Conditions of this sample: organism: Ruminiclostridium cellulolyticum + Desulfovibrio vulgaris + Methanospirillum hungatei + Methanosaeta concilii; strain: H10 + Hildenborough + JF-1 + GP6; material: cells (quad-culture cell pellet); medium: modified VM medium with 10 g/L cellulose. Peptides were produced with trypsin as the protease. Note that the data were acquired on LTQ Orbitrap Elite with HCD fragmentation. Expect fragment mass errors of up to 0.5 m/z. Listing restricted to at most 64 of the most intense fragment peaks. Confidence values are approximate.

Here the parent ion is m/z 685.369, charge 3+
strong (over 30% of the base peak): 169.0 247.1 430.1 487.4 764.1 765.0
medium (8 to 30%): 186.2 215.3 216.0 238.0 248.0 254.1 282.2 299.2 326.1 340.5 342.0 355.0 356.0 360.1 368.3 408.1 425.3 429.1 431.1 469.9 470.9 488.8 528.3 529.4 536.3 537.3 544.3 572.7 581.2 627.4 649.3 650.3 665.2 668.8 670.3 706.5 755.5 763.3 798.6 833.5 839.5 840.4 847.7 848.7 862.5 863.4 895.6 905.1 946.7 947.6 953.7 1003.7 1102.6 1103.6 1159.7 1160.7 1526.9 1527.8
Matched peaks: y2 = 247.1, y3 = 360.1, y5 = 528.3, y6 = 627.4, y8 = 798.6, b7 = 665.2, b9 = 833.5, b10 = 946.7, b11 = 1003.7, b12 = 1102.6, b13 = 1159.7, b17 = 1526.9, b17^2 = 764.1, y9 or b20-H2O^2 = 895.6, y5+i = 529.4, b12+i = 1103.6, b13+i = 1160.7
Call: AAYSSGKPAIGVGPGNVPAIID - very high
Mods: none | Explained intensity: 33% | Bond coverage: 11 of 21 | Source protein: Aldehyde-alcohol dehydrogenase (Ccel_3198, B8I0G2) | Position in protein: 204-225 | Species: Ruminiclostridium cellulolyticum | Neutral mass: 2053.085 Da | Termini: one end was not made by the enzyme